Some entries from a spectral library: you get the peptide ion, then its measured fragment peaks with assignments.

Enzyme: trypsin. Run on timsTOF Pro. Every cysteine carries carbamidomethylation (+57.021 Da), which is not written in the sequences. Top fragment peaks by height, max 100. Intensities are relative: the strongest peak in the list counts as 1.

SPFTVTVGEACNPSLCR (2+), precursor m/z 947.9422
m=251.119;h=0.015
m=315.148;h=0.013
m=330.163;h=0.014
m=335.149;h=0.051 <y2>
m=346.175;h=0.039 <int PFT>
m=347.195;h=0.013
m=357.218;h=0.025
m=389.180;h=0.026
m=400.243;h=0.016
m=415.193;h=0.050 <b4-H2O>
m=426.230;h=0.034
m=433.205;h=0.084 <b4>
m=486.266;h=0.013
m=504.279;h=0.055 <a5>
m=514.262;h=0.153 <b5-H2O>
m=528.276;h=0.051
m=532.274;h=0.198 <b5>
m=545.255;h=0.015
m=559.728;h=0.015
m=580.323;h=0.014
m=582.246;h=0.017 <y10^2>
m=586.320;h=0.024
m=597.291;h=0.037
m=597.753;h=0.022
m=615.314;h=0.091 <b6-H2O>
m=632.316;h=0.238 <y5>
m=632.350;h=0.023
m=642.306;h=0.020
m=647.682;h=0.014
m=658.334;h=0.018
m=670.347;h=0.031
m=678.862;h=0.014
m=682.804;h=0.017
m=687.352;h=0.045
m=687.391;h=0.015
m=690.689;h=0.013
m=691.278;h=0.024
m=696.366;h=0.047
m=696.811;h=0.017
m=704.405;h=0.027
m=706.364;h=0.019
m=714.375;h=0.144 <b7-H2O>
m=715.404;h=0.013
m=730.385;h=0.013
m=732.386;h=0.115 <b7>
m=734.389;h=0.018
m=746.360;h=0.047 <y6>
m=757.809;h=0.013
m=760.405;h=0.012
m=771.407;h=0.022 <b8-H2O>
m=789.403;h=0.063 <b8>
m=791.360;h=0.026
m=802.305;h=0.014
m=824.844;h=0.016
m=827.312;h=0.019
m=833.276;h=0.020
m=833.857;h=0.013
m=833.911;h=0.020
m=838.862;h=0.015
m=841.839;h=0.019
m=846.840;h=0.013
m=850.756;h=0.016
m=862.799;h=0.013
m=895.336;h=0.019
m=895.927;h=0.013
m=896.007;h=0.018
m=903.997;h=0.015
m=906.383;h=0.075 <y7>
m=908.392;h=0.037
m=929.362;h=0.018
m=930.933;h=0.015
m=931.359;h=0.012
m=938.934;h=0.064 <precursor-H2O^2>
m=950.361;h=0.031
m=977.427;h=0.088 <y8>
m=977.460;h=0.013
m=990.493;h=0.013
m=991.510;h=0.019
m=1106.465;h=0.041 <y9>
m=1149.516;h=0.016 <b11>
m=1151.537;h=0.013
m=1163.489;h=0.345 <y10>
m=1164.528;h=0.020
m=1194.738;h=0.018
m=1262.563;h=0.124 <y11>
m=1306.032;h=0.015
m=1308.479;h=0.014
m=1330.887;h=0.019
m=1346.596;h=0.014 <y12-NH3>
m=1353.728;h=0.013
m=1363.603;h=0.214 <y12>
m=1363.643;h=0.024
m=1391.557;h=0.037
m=1420.922;h=0.014
m=1463.697;h=0.016
m=1468.526;h=0.012
m=1564.725;h=0.045
m=1808.852;h=0.032
m=1876.858;h=0.123
m=1894.871;h=1.000 <precursor>
How sure: very high